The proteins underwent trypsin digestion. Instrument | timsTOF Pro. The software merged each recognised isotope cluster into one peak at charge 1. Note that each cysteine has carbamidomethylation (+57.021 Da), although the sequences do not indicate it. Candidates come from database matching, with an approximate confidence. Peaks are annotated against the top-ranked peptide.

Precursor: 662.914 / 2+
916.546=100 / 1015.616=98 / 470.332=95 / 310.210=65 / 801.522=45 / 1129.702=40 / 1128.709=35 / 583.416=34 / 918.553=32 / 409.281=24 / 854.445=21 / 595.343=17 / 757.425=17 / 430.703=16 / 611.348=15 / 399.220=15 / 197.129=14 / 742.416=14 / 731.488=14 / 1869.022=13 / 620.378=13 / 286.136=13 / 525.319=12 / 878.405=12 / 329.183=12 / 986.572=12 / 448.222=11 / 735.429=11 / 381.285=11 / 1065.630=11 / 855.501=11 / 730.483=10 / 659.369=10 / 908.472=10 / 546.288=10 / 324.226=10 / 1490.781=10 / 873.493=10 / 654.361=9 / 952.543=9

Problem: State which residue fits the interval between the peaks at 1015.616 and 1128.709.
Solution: The gap equals 113.093 and corresponds to leucine or isoleucine (L/I), which has a residue mass of 113.084.

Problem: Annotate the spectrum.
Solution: 470.332 (y4+); 583.416 (y5+ +L); 730.483 (y6+ +F); 801.522 (y7+ +A); 916.546 (y8+ +D); 1015.616 (y9+ +V); 1128.709 (y10+ +L); 197.129 (b2+ +PV); 310.210 (b3+ +L); 409.281 (b4+ +V); 595.343 (b6+ +DA); 742.416 (b7+ +F); 855.501 (b8+ +L); 952.543 (b9+ +P); 1065.630 (b10+ +L); 381.285 (a4+); 324.226 (int. LPL); 399.220 (int. LVDA)

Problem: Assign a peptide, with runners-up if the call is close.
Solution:
  PVLVDAFLPLLK: very strong